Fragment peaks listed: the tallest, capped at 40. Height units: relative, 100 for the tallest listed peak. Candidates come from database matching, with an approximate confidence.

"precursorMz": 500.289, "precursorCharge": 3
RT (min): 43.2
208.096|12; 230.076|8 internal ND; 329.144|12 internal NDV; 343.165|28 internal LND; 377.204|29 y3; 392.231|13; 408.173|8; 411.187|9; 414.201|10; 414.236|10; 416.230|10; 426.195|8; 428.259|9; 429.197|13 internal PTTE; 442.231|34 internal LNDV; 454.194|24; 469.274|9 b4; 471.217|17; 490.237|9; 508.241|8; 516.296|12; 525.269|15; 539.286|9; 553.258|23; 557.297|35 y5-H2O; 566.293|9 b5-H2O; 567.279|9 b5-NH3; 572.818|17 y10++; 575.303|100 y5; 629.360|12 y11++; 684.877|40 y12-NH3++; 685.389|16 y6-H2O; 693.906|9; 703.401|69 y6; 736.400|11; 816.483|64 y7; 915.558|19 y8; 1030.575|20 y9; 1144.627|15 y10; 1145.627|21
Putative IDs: {"LQLNDVIKPTTEK": 0.99}
Theoretical neutral mass: 1497.8403 Da
Share of listed intensity explained: 69%
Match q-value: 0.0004

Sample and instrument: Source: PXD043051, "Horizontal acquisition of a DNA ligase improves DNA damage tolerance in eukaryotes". Biological source: Adineta vaga. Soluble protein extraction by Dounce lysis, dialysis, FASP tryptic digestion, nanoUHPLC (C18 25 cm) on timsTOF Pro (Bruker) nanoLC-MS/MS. Sample details: material: whole animal soluble protein extract. The sample was digested using trypsin. Instrument used: timsTOF Pro.